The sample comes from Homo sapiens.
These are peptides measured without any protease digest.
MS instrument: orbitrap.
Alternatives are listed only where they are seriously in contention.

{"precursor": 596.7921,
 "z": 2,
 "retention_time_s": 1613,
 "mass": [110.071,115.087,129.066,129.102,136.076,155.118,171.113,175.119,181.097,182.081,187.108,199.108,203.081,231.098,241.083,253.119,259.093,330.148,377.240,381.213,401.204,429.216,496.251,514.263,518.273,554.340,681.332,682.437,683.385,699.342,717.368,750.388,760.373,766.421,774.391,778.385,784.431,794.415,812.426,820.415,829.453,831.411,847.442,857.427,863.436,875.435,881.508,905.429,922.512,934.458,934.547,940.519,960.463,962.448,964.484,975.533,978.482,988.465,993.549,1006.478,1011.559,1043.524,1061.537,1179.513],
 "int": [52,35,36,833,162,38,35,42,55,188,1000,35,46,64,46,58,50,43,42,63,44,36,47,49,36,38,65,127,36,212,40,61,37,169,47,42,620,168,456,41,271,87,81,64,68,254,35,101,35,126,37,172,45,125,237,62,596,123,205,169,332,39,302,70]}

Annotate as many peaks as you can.
y2 +PA	187.108
y8	863.436
y9 +T	964.484
y10 +P	1061.537
b3 +MPT	330.148
b8	905.429
b9 +T	1006.478
y10-H2O	1043.524
b9-H2O	988.465
a9	978.482
int PTYR	518.273
int PTYRAQ	717.368
imm Y	136.076

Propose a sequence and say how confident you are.
MPTYRAQGTPA, probability 99%
Probably mixed in: EEVRQGLKAY [z=2] - y1 182.081, y2 253.119, b2 259.093, y3 381.213, b4 514.263, b6 699.342, b7 812.426, y8 934.547, b8 940.519, b9 1011.559